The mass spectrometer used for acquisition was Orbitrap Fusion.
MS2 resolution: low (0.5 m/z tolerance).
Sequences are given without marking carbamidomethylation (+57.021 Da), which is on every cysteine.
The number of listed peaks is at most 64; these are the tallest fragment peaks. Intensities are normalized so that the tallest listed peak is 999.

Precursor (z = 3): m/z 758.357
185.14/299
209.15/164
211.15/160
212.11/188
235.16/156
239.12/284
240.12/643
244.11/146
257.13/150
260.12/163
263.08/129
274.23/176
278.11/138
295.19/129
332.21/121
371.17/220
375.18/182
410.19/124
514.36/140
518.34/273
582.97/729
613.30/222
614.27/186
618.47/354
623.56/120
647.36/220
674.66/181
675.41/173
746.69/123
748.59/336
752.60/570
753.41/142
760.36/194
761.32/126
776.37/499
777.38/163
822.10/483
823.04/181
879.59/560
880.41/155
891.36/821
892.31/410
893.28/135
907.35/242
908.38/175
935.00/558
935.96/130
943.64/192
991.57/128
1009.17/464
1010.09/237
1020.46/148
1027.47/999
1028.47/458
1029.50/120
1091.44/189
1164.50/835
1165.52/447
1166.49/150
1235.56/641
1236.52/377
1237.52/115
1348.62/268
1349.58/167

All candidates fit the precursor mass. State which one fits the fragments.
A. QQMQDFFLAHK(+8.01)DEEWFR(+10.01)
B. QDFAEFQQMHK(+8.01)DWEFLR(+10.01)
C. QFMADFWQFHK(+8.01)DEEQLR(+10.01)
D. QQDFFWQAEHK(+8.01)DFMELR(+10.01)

Answer: A
Tally of matched b and y ions: 22 for A, 3 for B, 4 for C and 4 for D.

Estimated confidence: very high, 99%
Assignments: 1027.47 is y7+, 1164.50 is y8+, 891.36 is y6+, 582.97 is y8++, 240.12 is b2-NH3+, 1235.56 is y9+, 752.60 is parent-H2O+++, 879.59 is y13++, 776.37 is y5+, 822.10 is y12++, 1009.17 is y15++, 1028.47 is y7+ isotope, 1165.52 is y8+ isotope, 892.31 is y6+ isotope, 1236.52 is y9+ isotope, 618.47 is y9++, 748.59 is y11++, 185.14 is y1+, 239.12 is b2-H2O+, 518.34 is y3+, 1348.62 is y10+, 907.35 is b7-H2O+, 613.30 is b5-H2O+, 647.36 is y4+, 371.17 is b3-NH3+, 760.36 is b6-H2O+, 943.64 is y14++, 1091.44 is b9-H2O+, 1349.58 is y10+ isotope, 777.38 is y5+ isotope, 257.13 is b2+, 1020.46 is b8-H2O+, 514.36 is y7++, 332.21 is y2+